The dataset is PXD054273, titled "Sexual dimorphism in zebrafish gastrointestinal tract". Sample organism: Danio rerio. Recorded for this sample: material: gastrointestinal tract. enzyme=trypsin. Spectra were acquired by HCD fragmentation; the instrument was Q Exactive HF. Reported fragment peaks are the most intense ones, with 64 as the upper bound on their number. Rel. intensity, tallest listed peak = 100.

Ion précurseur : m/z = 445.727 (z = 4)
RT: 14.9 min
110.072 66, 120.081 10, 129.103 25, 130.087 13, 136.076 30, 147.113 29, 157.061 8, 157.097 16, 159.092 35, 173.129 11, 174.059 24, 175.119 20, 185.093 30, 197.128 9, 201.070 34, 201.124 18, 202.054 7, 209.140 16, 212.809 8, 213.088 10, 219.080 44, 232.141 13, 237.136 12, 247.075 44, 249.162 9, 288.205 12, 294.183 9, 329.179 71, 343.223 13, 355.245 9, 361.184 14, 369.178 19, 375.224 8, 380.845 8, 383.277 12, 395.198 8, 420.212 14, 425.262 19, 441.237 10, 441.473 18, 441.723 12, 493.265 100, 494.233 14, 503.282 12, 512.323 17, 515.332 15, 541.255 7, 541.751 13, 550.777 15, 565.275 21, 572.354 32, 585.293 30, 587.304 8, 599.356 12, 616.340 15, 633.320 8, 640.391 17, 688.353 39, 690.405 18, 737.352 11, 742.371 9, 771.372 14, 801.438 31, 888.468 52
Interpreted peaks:
immonium H	110.072
b2-NH3++	120.081
immonium Y	136.076
y1+	175.119
y2+	232.141
b3+	355.245
y3+	361.184
y9+++	380.845
precursor-NH3++++	441.473
precursor-NH3++++ 13C	441.723
b9++	503.282
b11-NH3++	633.320
Candidate sequences:
#1 RVVLGDHDIYNHEGR, probability 45%
#2 something unlisted, probability 55%
Precursor neutral mass: 1778.879 Da